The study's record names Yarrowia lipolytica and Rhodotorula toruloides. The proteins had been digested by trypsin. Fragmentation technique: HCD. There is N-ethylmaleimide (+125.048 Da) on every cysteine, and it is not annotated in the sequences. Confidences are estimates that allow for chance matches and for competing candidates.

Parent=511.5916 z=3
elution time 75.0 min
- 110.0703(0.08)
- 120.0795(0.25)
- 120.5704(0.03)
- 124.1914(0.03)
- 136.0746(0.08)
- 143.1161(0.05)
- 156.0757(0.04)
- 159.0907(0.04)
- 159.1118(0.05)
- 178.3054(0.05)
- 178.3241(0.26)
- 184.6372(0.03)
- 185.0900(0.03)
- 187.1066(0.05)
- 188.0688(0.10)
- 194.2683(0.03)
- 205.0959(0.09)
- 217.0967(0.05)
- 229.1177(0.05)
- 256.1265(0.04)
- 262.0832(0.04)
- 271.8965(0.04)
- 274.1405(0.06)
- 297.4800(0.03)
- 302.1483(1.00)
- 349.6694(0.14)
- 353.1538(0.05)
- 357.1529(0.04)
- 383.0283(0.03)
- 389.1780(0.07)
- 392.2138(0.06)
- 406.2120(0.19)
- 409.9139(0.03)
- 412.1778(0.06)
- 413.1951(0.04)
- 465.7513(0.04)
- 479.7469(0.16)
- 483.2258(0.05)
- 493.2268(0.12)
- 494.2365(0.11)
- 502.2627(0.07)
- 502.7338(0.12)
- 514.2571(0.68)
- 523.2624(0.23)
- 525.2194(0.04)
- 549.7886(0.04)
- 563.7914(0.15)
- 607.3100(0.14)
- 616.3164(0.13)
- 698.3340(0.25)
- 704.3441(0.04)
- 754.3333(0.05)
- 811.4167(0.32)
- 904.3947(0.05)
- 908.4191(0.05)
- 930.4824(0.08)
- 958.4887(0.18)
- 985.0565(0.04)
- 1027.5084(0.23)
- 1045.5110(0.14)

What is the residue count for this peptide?
13 amino acid residues.

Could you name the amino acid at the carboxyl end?
Residue: tryptophan (W).

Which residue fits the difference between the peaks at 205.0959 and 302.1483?
The residue mass of proline (P) is 97.0528, which matches the gap of 97.0524.

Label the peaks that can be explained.
110.0703 → Imm-H
120.0795 → Imm-F
159.0907 → Imm-W
159.1118 → int(SV-CO)
185.0900 → int(SP)
187.1066 → int(SV)
205.0959 → y1
256.1265 → int(SVS-H2O)
274.1405 → int(SVS)
302.1483 → y2
349.6694 → b6^2+
389.1780 → y3
406.2120 → b7^2+
479.7469 → b8^2+
514.2571 → b9-H2O^2+
523.2624 → b9^2+
563.7914 → b10-H2O^2+
607.3100 → b11-H2O^2+
616.3164 → b11^2+
698.3340 → b6
704.3441 → y6-H2O
811.4167 → b7
958.4887 → b8
1027.5084 → b9-H2O
1045.5110 → b9

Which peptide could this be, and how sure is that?
RHFAGELFSVSPW
Estimated probability: 0.99

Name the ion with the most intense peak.
The signal at m/z 302.1483 corresponds to y2, namely the last 2 residues (PW), charge 1+.

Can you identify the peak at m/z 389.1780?
Ion: y3. m/z: 389.1780. Corresponds to the last 3 residues (SPW), charge 1+.

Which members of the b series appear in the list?
b6, b7, b8, b9 and b11.

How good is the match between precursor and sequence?
That is an error of -2.8 ppm, since the calculated m/z is 511.5930.